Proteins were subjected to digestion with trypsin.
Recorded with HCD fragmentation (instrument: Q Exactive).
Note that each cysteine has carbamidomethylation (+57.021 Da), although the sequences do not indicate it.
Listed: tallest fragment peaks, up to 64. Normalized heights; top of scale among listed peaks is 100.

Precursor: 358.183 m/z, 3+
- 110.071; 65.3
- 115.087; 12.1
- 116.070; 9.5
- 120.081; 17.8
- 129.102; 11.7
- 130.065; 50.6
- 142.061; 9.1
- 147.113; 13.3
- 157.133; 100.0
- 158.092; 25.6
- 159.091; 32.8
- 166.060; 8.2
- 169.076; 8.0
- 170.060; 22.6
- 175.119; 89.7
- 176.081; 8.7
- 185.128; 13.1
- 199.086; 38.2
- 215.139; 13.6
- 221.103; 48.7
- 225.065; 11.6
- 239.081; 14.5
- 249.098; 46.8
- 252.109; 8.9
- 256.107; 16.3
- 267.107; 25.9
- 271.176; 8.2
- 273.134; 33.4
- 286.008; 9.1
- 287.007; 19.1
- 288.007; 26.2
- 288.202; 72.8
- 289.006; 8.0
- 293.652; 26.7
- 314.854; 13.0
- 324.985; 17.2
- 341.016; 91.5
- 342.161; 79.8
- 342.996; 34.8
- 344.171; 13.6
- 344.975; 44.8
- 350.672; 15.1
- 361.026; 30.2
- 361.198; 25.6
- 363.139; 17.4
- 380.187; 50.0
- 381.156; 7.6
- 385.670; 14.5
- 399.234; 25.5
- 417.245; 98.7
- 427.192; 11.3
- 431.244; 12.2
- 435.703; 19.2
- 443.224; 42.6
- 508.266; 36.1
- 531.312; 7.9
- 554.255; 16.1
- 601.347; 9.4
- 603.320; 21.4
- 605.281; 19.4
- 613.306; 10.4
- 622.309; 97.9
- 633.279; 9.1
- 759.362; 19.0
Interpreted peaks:
ion	m/z
y1	175.119
y2	361.198
y3	508.266
y4	622.309
y5	759.362
y5 2+	380.187
b2	185.128
y1-NH3	158.092
y2-NH3	344.171
y4-NH3	605.281
y6-H2O 2+	435.703
a2	157.133
imm H	110.071
imm F	120.081
imm W	159.091
Top candidate: AIEHNFWR (confidence 99%)
Explained intensity: 34%
Bond coverage: 6 of 7
Observed mass: 1071.527 Da